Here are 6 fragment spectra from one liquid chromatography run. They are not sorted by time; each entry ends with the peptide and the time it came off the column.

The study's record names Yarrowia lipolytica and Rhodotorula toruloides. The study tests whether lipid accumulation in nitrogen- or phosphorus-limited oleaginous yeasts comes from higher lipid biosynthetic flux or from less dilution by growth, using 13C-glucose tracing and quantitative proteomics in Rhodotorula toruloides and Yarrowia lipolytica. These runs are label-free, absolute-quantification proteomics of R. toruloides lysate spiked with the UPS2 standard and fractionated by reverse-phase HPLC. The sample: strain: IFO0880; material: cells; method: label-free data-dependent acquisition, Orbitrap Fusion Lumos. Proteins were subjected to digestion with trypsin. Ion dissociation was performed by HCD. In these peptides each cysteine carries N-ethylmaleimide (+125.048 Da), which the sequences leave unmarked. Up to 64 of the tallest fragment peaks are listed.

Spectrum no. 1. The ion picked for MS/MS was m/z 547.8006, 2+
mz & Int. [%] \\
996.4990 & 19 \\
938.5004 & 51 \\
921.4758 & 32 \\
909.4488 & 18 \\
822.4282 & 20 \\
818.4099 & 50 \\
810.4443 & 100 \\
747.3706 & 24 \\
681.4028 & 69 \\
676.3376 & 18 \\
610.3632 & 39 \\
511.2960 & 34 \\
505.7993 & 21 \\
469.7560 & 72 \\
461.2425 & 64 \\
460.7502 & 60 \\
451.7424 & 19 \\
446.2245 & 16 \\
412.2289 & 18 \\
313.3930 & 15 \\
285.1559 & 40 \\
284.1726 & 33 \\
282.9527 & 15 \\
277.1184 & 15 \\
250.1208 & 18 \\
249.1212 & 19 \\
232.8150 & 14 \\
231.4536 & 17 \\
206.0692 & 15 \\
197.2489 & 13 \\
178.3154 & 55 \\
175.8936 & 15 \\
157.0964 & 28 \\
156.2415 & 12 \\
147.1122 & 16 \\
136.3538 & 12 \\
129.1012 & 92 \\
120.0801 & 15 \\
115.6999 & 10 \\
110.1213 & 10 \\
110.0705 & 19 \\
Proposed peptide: GVQEAVVQHK (prob. 99%)
Fragment assignments:
mz,ion
147.1122,y1
284.1726,y2
412.2289,y3
511.2960,y4
610.3632,y5
681.4028,y6
810.4443,y7
938.5004,y8
469.7560,y8++
157.0964,b2
285.1559,b3
921.4758,y8-NH3
460.7502,y8-H2O++
461.2425,y8-NH3++
129.1012,a2
110.0705,immonium H
tR = 19.1 min

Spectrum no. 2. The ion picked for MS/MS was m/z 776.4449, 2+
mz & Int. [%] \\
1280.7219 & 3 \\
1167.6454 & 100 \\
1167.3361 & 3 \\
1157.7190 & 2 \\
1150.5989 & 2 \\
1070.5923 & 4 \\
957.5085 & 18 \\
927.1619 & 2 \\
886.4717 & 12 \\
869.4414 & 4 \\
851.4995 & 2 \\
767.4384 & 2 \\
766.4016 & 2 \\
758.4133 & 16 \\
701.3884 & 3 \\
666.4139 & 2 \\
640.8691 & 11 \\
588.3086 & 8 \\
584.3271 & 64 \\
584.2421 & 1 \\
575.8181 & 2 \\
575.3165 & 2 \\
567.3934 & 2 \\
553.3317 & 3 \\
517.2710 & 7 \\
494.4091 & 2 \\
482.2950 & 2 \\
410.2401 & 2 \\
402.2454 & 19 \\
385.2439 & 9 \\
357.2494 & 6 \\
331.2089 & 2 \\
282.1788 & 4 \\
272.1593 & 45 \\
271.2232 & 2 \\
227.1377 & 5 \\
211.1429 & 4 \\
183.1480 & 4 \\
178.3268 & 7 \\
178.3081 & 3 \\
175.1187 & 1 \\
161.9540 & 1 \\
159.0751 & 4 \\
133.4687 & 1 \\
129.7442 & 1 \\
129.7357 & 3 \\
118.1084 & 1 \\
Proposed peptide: TGLLPLAQGLADAGVR (prob. 99%)
Fragment assignments:
mz,ion
175.1187,y1
331.2089,y3
402.2454,y4
517.2710,y5
588.3086,y6
701.3884,y7
758.4133,y8
886.4717,y9
957.5085,y10
1070.5923,y11
1167.6454,y12
584.3271,y12++
1280.7219,y13
640.8691,y13++
159.0751,b2
272.1593,b3
385.2439,b4
482.2950,b5
666.4139,b7
851.4995,b9
869.4414,y9-NH3
575.3165,y12-H2O++
575.8181,y12-NH3++
357.2494,a4
767.4384,precursor-H2O++
183.1480,internal-LP-CO
211.1429,internal-LP
282.1788,internal-PLA
410.2401,internal-PLAQ
tR = 79.4 min

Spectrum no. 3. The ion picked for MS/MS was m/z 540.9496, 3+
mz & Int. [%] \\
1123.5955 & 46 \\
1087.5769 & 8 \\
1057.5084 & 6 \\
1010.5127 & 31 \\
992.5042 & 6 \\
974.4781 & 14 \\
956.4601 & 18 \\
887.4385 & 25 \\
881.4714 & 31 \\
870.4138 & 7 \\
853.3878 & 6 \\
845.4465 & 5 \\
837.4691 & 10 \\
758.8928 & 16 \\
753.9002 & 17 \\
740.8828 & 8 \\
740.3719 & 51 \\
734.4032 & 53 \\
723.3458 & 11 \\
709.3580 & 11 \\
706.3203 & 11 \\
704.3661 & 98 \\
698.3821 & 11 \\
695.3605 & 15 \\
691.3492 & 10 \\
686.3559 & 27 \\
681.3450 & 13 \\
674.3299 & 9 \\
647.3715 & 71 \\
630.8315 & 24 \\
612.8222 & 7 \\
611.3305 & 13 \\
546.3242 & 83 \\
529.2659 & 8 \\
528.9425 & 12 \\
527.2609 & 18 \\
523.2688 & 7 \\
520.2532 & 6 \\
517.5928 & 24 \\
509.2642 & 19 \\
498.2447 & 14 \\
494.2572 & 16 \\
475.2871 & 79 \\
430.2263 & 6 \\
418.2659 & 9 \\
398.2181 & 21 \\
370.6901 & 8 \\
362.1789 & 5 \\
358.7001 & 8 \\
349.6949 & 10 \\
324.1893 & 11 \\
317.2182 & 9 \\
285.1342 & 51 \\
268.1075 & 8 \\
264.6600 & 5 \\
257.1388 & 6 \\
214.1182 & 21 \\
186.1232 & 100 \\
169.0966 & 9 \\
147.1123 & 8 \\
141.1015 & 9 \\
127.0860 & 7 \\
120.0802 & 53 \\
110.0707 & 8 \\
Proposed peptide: NVFHIEFSTAGTGLK (prob. 99%)
Fragment assignments:
mz,ion
147.1123,y1
317.2182,y3
418.2659,y4
475.2871,y5
546.3242,y6
647.3715,y7
324.1893,y7++
734.4032,y8
881.4714,y9
1010.5127,y10
1123.5955,y11
630.8315,y12++
704.3661,y13++
753.9002,y14++
214.1182,b2
498.2447,b4
611.3305,b5
740.3719,b6
370.6901,b6++
887.4385,b7
974.4781,b8
264.6600,y6-H2O++
358.7001,y8-H2O++
992.5042,y10-H2O
695.3605,y13-H2O++
723.3458,b6-NH3
362.1789,b6-NH3++
870.4138,b7-NH3
956.4601,b8-H2O
1057.5084,b9-H2O
186.1232,a2
257.1388,internal-FH-CO
285.1342,internal-FH
398.2181,internal-FHI
527.2609,internal-FHIE
110.0707,immonium H
120.0802,immonium F
tR = 66.4 min

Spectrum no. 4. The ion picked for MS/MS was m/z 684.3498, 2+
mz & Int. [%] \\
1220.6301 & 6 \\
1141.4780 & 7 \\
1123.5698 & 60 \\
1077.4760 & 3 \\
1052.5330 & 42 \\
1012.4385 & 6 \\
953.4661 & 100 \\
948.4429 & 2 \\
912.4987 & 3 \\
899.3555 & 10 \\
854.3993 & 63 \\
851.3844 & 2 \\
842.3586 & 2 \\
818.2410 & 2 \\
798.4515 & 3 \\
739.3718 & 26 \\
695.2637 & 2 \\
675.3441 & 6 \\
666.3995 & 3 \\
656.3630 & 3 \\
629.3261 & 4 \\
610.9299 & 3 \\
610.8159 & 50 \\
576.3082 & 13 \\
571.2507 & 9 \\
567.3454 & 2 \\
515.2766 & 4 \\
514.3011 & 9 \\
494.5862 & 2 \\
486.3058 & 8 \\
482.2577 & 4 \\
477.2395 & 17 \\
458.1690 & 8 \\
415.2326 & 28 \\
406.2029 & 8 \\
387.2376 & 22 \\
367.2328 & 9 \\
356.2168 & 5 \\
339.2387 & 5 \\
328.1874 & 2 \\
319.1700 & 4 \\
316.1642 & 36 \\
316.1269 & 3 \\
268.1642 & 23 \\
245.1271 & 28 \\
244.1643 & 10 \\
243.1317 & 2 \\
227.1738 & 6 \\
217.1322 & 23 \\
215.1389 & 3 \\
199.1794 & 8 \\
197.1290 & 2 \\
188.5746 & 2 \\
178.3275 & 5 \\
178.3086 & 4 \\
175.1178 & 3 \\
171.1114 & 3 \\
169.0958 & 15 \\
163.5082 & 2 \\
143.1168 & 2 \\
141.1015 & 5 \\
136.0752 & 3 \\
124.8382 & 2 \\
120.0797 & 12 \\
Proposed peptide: FPAVVDYVASGSR (prob. 99%)
Fragment assignments:
mz,ion
175.1178,y1
319.1700,y3
406.2029,y4
477.2395,y5
576.3082,y6
739.3718,y7
854.3993,y8
953.4661,y9
1052.5330,y10
1123.5698,y11
1220.6301,y12
610.8159,y12++
245.1271,b2
316.1642,b3
415.2326,b4
514.3011,b5
629.3261,b6
217.1322,a2
387.2376,a4
486.3058,a5
675.3441,precursor-H2O++
141.1015,internal-PA-CO
143.1168,internal-AV-CO
169.0958,internal-PA
171.1114,internal-AV
268.1642,internal-PAV
367.2328,internal-PAVV
482.2577,internal-PAVVD
120.0797,immonium F
136.0752,immonium Y
tR = 64.7 min

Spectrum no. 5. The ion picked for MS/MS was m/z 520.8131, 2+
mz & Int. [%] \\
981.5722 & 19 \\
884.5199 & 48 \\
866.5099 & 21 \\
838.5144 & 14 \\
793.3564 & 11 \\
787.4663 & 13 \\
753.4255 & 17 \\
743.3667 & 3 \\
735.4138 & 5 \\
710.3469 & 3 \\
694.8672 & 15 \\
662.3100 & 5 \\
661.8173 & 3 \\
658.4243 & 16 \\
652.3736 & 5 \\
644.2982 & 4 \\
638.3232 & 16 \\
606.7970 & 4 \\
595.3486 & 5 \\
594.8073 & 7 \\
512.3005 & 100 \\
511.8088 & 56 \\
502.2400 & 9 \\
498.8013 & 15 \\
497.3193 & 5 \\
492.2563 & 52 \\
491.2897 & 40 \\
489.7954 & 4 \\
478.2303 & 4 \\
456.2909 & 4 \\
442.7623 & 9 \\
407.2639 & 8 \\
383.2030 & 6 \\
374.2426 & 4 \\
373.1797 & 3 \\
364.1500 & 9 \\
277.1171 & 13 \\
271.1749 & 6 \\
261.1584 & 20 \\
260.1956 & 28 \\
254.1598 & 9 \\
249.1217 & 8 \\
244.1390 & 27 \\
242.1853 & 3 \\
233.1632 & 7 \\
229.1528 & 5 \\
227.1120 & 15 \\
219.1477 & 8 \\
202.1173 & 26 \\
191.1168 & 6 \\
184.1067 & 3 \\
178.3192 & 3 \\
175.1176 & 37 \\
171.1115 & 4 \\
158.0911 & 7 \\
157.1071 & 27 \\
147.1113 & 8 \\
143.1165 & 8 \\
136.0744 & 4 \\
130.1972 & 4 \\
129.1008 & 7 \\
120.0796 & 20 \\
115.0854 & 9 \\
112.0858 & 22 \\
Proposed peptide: RPEVLGTLR (prob. 99%)
Fragment assignments:
mz,ion
175.1176,y1
658.4243,y6
787.4663,y7
884.5199,y8
442.7623,y8++
254.1598,b2
383.2030,b3
595.3486,b5
652.3736,b6
753.4255,b7
866.5099,b8
157.1071,y1-H2O
158.0911,y1-NH3
271.1749,y2-NH3
735.4138,b7-H2O
838.5144,a8
511.8088,precursor-H2O++
512.3005,precursor-NH3++
112.0858,immonium R-NH3
tR = 35.4 min

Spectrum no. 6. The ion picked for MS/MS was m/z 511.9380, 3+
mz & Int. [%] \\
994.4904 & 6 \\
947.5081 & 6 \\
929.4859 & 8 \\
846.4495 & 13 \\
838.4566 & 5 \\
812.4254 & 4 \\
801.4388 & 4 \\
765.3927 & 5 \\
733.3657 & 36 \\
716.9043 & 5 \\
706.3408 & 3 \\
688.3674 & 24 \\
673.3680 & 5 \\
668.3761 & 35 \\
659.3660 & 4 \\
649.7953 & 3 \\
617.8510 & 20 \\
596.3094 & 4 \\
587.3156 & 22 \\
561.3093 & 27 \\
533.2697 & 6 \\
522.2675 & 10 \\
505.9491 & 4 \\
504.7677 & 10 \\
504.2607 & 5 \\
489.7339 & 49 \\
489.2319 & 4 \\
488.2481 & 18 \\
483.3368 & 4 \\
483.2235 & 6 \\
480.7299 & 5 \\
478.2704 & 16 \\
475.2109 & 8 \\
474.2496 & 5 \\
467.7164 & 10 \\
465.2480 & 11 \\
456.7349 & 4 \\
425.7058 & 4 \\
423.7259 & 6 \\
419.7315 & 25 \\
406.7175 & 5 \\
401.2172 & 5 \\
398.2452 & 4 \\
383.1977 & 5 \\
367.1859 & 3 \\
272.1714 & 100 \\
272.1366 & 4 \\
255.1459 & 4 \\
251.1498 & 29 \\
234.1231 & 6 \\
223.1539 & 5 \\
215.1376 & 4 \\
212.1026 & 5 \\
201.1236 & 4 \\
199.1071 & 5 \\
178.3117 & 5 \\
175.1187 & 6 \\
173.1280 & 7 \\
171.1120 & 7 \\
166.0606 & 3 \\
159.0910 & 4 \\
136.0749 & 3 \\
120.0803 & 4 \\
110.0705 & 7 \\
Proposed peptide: LHPSSPNLTVTDPR (prob. 99%)
Fragment assignments:
mz,ion
175.1187,y1
272.1714,y2
488.2481,y4
587.3156,y5
688.3674,y6
801.4388,y7
251.1498,b2
522.2675,b5
733.3657,b7
367.1859,b7++
846.4495,b8
423.7259,b8++
947.5081,b9
474.2496,b9++
255.1459,y2-NH3
504.2607,b5-H2O
929.4859,b9-H2O
465.2480,b9-H2O++
223.1539,a2
173.1280,internal-TV-CO
201.1236,internal-TV
212.1026,internal-PN
215.1376,internal-LT
483.2235,internal-PSSPN
110.0705,immonium H
tR = 39.4 min